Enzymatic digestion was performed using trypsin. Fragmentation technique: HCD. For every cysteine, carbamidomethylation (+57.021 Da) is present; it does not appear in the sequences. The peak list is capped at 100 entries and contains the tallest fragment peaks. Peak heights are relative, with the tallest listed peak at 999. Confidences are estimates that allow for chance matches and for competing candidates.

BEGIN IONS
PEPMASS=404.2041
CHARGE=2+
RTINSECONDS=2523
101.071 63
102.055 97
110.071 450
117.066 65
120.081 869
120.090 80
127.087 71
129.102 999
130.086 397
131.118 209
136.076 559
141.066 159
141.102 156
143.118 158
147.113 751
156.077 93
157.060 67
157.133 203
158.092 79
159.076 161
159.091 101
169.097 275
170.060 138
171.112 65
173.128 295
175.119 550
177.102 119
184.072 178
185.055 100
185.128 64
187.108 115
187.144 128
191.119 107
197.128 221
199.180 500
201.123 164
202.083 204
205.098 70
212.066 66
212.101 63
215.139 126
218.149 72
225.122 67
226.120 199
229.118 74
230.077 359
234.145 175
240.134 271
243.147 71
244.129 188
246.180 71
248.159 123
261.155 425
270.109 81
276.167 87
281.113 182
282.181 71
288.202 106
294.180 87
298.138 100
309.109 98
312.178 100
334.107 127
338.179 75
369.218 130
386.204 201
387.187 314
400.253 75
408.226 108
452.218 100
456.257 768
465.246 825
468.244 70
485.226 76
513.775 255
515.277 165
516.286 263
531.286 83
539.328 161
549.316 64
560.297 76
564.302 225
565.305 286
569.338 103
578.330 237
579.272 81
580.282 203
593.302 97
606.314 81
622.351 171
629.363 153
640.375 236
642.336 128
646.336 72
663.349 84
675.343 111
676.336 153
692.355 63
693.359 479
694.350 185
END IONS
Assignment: NDIGFNK, 0.99
Calculated monoisotopic mass: 806.3923 Da | Precursor mass error: +1.7 ppm | Bonds covered: 6 of 6 | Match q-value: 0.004 | Precursor neutral mass: 806.394 Da | Peptide ends: one end was not made by the enzyme | Order taken from the database: none
Assigned peaks:
| m/z | ion |
|---|---|
| 120.081 | F immonium |
| 129.102 | y1-H2O |
| 130.086 | y1-NH3 |
| 147.113 | y1 |
| 202.083 | a2 |
| 212.066 | b2-H2O |
| 230.077 | b2 |
| 243.147 | y2-H2O |
| 244.129 | y2-NH3 |
| 261.155 | y2 |
| 338.179 | y6-H2O++ |
| 408.226 | y3 |
| 465.246 | y4 |
| 578.330 | y5 |
| 675.343 | y6-H2O |
| 676.336 | y6-NH3 |
| 693.359 | y6 |